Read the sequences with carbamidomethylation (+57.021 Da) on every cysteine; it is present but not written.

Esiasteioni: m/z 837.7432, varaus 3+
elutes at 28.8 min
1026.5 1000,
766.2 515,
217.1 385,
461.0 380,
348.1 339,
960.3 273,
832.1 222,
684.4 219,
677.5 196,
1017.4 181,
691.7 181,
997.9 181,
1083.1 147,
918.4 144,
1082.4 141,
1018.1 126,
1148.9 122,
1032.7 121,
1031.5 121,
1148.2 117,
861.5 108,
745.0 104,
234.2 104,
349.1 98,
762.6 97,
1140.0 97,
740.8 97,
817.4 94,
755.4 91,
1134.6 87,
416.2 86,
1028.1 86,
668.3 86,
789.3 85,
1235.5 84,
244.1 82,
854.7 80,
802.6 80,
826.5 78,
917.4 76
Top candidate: SEMIGCIEKEVTGCDLKEVVSK 0.90
Modifications: only the fixed ones; Calculated monoisotopic mass: 2510.2066 Da; Mass error: +0.4 ppm; Matched intensity: 59%; Cleavages seen: 9 of 21; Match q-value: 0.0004; Source protein: Small ribosomal subunit protein eS1 (rps-3A, P48154)
Peak identities: b2 217.1; y2 234.2; b3 348.1; b4 or b8 2+ 461.0; y12 2+ 668.3; y18 3+ 684.4; y20 3+ 766.2; y7 802.6; parent-H2O 3+ 832.1; y17 2+ 997.9; y18 2+ 1026.5; b9-NH3 or b18-H2O 2+ 1031.5; y19 2+ 1082.4; y10 1134.6; y20 2+ 1148.2; y11 1235.5

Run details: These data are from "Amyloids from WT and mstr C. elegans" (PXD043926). The biological source of the sample is Caenorhabditis elegans. Sample details: strain: N2; genotype: wild type; material: whole worms; time: young adult; extract: amyloid enrichment (water-recovered, NaCl-precipitated insoluble fraction). For digestion, trypsin was used. Data were collected with HCD fragmentation on Orbitrap Fusion Lumos. Fragment tolerance: 0.5 m/z.